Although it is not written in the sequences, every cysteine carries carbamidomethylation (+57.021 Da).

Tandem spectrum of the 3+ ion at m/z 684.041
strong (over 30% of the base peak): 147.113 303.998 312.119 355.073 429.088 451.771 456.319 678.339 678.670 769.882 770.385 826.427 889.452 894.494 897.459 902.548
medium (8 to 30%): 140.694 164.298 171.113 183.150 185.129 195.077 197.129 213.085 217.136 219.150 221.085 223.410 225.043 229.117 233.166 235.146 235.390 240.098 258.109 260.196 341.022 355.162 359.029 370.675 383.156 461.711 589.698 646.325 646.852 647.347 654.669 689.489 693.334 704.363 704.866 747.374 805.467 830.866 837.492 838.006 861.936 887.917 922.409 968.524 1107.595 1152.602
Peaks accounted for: 147.113 is y1 +K | 456.319 is y4 +PLV | 451.771 is y8²⁺ | 922.409 is b8 | 219.150 is a2
Likeliest peptide: FVQSCTQAIIPSYVPLVK (prob. 90%)
Chemical formula: C95H152N22O26S | Calculated monoisotopic mass: 2049.0969 Da | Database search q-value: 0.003 | From protein: Oxygen-dependent coproporphyrinogen-III oxidase, mitochondrial (CPOX, E1BKY9) | Protein's organism: Bos taurus

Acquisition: The sample was obtained from Bos taurus. Tissue homogenised with beads, protein extracted and digested with the PreOmics iST kit; peptides in 3% acetonitrile/0.1% formic acid analysed by label-free nanoLC-MS/MS on an M-Class UPLC coupled to a Q Exactive HF-X; MaxQuant/Andromeda search. Sample conditions: material: hypothalamic arcuate nucleus. Protease used: trypsin. Peptides were fragmented with HCD.